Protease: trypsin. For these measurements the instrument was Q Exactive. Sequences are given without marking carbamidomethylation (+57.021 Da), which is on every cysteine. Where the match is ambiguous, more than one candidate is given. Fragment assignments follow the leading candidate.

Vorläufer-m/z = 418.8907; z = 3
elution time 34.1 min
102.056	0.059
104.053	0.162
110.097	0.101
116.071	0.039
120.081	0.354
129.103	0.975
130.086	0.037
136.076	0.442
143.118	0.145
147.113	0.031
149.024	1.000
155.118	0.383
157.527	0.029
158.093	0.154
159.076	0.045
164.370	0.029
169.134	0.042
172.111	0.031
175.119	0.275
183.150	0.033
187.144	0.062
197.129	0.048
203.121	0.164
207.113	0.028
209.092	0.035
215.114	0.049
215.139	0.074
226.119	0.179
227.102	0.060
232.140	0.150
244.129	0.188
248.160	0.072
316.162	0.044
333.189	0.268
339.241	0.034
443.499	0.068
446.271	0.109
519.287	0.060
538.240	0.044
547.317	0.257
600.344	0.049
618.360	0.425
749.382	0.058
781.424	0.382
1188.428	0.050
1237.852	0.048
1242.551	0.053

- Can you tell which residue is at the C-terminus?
  The residue is arginine (R).

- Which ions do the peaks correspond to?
  175.119 (y1), 232.140 (y2), 333.189 (y3), 446.271 (y4), 547.317 (y5), 618.360 (y6), 781.424 (y7), 158.093 (y1-NH3), 215.114 (y2-NH3), 316.162 (y3-NH3), 600.344 (y6-H2O), 203.121 (a2), 104.053 (immonium M), 136.076 (immonium Y)

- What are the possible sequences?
    VMDKYATLTGR | 99%

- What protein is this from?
  Pyruvate:ferredoxin (Flavodoxin) oxidoreductase (HMPREF9195_00206, A0AA87NRN2, Treponema medium), residues 247 to 257.

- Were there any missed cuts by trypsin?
  1; cleavage was missed after K4.

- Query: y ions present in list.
  y1, y2, y3, y4, y5, y6 and y7.